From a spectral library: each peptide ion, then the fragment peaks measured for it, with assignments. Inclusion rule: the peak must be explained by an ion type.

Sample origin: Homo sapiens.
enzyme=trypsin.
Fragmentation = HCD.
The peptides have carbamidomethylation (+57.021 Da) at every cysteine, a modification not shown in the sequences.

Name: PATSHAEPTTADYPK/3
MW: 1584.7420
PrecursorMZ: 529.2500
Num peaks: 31
102.055 25 Imm-E
110.071 65 Imm-H
129.102 45 y1-H2O
130.086 16 y1-NH3
136.075 65 Imm-Y
141.102 40 a2
147.112 31 y1
169.097 21 b2
226.154 18 y2-H2O
244.165 100 y2
247.620 87 b5++
283.139 46 b6++
288.117 12 int. TAD
347.659 42 b7++
397.181 24 int. ATSH
407.227 44 y3
425.175 11 int. SHAE
446.723 23 y8++
466.241 16 a5
476.223 10 b5-H2O
486.218 34 int. PTTAD
494.235 32 b5
522.255 13 y4
565.272 20 b6
593.291 17 y5
744.848 10 y14++
795.386 28 y7
892.438 77 y8
1003.465 9 y9-H2O
1021.474 11 y9
1092.520 11 y10
Match probability: 0.90

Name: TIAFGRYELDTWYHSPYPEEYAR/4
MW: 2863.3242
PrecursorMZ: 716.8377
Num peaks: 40
102.055 2 Imm-E
110.072 43 Imm-H
120.081 13 Imm-F
136.076 24 Imm-Y
158.093 1 y1-NH3
159.092 20 Imm-W
175.119 8 y1
185.092 2 int. SP
187.144 100 a2
191.117 2 int. AF-CO
197.104 2 int. HS-CO
197.128 2 b2-H2O
199.107 2 int. PE-CO
215.139 20 b2
219.113 1 int. AF
225.098 8 int. HS
227.102 2 int. PE
273.135 2 int. YH-CO
286.176 2 b3
288.135 1 int. TW
301.130 4 int. YH
356.143 2 int. PEE
382.683 2 y6++
388.161 2 int. YHS
409.220 4 y3
538.259 5 y4
615.782 5 y10-H2O++
624.786 2 y10++
667.303 3 y5
747.333 2 y6-NH3
764.357 14 y6
841.375 2 y13-NH3++
884.070 1 y21+++
884.405 3 y21+++ 13C
927.420 3 y7
938.469 2 b8
1024.473 37 y8
1111.505 18 y9
1166.574 1 b10
1248.567 6 y10
Match probability: 0.98

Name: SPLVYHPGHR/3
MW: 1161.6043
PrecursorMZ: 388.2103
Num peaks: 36
110.073 31 Imm-H
136.077 8 Imm-Y
157.099 28 a2
175.121 18 y1
183.151 15 int. PL-CO
185.094 13 b2
185.167 13 int. LV-CO
195.090 2 int. GH
211.146 11 int. PL
213.162 7 int. LV
233.633 13 y4++
235.122 1 int. HP
273.138 8 int. YH-CO
280.168 1 b3-H2O
292.144 4 int. HPG
298.180 4 b3
301.133 16 int. YH
302.162 4 y5++
310.215 8 int. PLV
312.180 5 y2
369.204 18 y3
383.695 4 y6++
397.248 3 b4
400.203 13 int. VYH
433.231 8 y7++
448.247 2 y4-H2O
449.232 5 y4-NH3
466.258 100 y4
473.280 3 int. PLVY
489.769 7 y8++
513.287 3 int. LVYH
538.296 1 y9++
603.320 17 y5
610.342 5 int. PLVYH
766.382 19 y6
865.460 5 y7
Match probability: 0.99